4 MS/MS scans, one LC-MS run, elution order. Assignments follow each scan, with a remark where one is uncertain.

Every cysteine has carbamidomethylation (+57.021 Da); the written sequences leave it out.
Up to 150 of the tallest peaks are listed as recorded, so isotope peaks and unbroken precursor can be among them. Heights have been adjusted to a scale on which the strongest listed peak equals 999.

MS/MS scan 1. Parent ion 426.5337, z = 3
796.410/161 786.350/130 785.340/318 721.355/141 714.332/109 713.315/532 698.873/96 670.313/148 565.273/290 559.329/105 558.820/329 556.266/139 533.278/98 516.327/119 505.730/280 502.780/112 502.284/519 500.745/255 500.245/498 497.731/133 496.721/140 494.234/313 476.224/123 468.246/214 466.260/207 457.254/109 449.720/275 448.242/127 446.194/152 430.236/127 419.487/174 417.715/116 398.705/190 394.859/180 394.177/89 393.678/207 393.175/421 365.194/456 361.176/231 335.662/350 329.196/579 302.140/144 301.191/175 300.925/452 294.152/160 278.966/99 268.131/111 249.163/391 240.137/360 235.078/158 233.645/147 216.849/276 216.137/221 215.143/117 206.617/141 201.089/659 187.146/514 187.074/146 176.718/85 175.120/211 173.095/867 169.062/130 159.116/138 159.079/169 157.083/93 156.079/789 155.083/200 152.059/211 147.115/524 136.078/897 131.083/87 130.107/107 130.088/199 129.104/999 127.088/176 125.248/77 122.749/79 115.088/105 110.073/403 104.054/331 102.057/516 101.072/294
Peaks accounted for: nothing assigned
ID: unidentified
Precursor neutral mass: 1276.579 Da

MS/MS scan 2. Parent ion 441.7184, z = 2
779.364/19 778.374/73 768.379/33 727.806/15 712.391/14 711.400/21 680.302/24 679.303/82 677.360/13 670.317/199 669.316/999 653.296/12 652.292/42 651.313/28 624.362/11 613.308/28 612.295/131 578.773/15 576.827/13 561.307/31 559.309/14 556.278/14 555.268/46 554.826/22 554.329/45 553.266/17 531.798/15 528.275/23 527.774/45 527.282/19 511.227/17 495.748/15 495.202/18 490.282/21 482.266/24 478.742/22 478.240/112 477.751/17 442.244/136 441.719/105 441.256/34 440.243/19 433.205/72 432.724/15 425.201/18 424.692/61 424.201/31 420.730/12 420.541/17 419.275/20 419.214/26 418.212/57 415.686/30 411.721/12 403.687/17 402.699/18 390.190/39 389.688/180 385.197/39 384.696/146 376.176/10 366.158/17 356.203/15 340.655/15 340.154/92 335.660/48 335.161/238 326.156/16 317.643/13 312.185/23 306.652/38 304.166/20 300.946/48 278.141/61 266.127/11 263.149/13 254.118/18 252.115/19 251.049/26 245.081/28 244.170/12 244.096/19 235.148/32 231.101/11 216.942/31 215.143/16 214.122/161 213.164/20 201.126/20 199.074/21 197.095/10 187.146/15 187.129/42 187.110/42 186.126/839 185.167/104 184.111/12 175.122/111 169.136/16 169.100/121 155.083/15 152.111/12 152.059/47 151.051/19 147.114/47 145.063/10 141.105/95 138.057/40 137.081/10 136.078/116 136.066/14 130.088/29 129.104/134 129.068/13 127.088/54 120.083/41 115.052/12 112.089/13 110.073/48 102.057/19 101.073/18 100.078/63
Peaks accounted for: nothing assigned
ID: unassigned
Precursor neutral mass: 881.422 Da

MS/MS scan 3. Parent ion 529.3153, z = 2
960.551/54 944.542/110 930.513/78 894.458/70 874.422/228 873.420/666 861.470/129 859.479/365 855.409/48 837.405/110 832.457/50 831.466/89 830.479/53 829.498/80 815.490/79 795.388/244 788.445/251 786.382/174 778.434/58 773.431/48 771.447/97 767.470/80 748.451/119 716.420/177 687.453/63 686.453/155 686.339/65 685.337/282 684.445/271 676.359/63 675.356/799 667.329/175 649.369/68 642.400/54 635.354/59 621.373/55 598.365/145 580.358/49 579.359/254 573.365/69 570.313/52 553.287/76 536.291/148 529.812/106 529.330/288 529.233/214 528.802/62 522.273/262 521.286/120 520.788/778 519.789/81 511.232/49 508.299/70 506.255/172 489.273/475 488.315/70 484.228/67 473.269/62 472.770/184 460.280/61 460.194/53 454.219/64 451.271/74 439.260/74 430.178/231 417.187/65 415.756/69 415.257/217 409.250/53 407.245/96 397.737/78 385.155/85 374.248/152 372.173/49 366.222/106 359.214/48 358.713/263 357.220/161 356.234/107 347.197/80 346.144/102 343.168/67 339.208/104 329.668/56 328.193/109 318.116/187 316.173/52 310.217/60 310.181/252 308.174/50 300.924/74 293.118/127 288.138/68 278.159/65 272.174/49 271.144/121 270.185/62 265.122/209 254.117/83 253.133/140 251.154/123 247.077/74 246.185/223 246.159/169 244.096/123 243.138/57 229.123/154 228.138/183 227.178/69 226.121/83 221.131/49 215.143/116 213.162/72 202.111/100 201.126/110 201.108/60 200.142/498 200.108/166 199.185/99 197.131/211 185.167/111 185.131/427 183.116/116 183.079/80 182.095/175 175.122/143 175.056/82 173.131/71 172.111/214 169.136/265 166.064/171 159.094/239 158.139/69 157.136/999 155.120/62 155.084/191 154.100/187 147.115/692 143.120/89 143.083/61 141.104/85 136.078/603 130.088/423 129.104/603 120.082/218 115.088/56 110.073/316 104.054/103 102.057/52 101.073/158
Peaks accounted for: nothing assigned
ID: unassigned
Precursor neutral mass: 1056.616 Da

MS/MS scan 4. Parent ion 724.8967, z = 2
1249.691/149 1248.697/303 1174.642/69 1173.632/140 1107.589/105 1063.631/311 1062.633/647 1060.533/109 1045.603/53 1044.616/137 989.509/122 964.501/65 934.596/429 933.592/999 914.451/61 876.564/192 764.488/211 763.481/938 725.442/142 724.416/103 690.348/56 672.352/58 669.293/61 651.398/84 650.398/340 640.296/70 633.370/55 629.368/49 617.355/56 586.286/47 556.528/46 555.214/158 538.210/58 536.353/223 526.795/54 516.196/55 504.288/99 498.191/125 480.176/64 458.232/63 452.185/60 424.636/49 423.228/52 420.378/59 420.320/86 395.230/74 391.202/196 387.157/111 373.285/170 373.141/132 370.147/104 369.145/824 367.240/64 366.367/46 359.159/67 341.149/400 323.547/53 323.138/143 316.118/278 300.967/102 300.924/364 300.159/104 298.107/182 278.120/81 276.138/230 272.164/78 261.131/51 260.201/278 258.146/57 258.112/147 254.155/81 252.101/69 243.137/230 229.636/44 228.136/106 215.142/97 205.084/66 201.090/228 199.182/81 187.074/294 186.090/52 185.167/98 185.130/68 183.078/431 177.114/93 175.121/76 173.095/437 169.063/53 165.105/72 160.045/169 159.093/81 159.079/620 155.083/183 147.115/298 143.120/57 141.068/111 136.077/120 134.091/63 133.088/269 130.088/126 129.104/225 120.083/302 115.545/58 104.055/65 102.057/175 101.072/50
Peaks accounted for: nothing assigned
ID: unassigned
Precursor neutral mass: 1447.779 Da

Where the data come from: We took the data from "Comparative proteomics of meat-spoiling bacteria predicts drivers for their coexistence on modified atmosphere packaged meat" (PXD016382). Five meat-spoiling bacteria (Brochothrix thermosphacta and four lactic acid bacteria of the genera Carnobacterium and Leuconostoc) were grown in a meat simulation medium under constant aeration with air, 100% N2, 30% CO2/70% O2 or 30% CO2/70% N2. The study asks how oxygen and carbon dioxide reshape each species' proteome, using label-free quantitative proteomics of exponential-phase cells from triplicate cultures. The sample: material: bacterial cells; medium: meat simulation medium; time: exponential growth phase. Digestion of the proteins employed trypsin. MS instrument: Q Exactive HF-X | fragmentation: HCD.